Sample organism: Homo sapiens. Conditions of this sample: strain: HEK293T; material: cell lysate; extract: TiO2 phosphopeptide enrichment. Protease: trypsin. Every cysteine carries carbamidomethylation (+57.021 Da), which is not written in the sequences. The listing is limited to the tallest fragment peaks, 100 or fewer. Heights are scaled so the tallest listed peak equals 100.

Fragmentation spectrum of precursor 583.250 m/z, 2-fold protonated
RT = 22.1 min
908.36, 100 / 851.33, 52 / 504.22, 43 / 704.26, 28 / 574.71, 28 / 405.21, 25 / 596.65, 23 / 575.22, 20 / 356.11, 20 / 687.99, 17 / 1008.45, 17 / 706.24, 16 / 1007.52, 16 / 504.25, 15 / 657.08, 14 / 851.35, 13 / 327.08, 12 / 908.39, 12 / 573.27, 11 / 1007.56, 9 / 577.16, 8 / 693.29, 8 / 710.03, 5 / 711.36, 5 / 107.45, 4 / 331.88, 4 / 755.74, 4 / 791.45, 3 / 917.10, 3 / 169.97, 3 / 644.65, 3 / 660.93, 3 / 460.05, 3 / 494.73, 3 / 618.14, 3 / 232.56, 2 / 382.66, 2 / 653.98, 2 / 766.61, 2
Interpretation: SAVGFEY(+79.97)QGK (prob. 0.98)
Cleavages seen: 5 of 9
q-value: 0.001
Protein's organism: Homo sapiens
Observed mass: 1164.485 Da
Fragment matches: y7 at 908.36; y6 at 851.33; y8++ at 504.22; y5 at 704.26; y4 at 575.22; internal-GFEY(+79.97) at 577.16